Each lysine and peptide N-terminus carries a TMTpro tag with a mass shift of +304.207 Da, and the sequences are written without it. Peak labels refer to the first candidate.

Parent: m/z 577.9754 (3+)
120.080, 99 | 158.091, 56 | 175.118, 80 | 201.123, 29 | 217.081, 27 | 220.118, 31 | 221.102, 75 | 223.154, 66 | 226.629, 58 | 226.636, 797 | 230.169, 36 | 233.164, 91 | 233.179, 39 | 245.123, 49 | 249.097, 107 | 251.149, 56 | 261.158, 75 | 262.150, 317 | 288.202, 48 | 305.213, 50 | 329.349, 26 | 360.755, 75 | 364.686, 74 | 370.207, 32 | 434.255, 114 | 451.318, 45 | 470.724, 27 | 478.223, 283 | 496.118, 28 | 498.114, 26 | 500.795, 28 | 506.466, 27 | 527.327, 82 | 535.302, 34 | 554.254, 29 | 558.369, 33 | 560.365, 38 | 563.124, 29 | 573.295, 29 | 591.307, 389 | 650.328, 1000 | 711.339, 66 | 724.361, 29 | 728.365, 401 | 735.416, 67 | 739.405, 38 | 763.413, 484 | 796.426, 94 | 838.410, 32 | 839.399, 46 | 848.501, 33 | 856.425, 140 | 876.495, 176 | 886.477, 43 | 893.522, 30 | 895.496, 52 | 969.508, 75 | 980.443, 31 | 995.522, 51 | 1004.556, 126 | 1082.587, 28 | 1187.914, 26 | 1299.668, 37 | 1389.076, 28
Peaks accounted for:
  158.091 y1-NH3
  175.118 y1
  201.123 internal-LS
  217.081 internal-TD
  223.154 internal-HL-CO
  245.123 y2-NH3
  251.149 internal-HL
  262.150 y2
  305.213 whole tag
  364.686 y6++
  434.255 b1
  478.223 y4
  535.302 b2
  573.295 y5-H2O
  591.307 y5
  650.328 b3
  711.339 y6-NH3
  728.365 y6
  735.416 a4
  763.413 b4
  838.410 y7-H2O
  839.399 y7-NH3
  848.501 a5
  856.425 y7
  876.495 b5
  969.508 y8
  1004.556 b6
  1082.587 y9
Assignment: ETDLLQHLSESR (confident, 99%)
Theoretical neutral mass: 1730.9124 Da
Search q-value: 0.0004
Protein match: Carnitine O-palmitoyltransferase 1, muscle isoform (Cpt1b, Q924X2)
Position in protein: 322-333

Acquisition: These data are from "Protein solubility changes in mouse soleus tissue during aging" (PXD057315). The sample is from Mus musculus. Digestion was done with trypsin. Spectra were acquired by HCD fragmentation; the instrument was Orbitrap Exploris 480.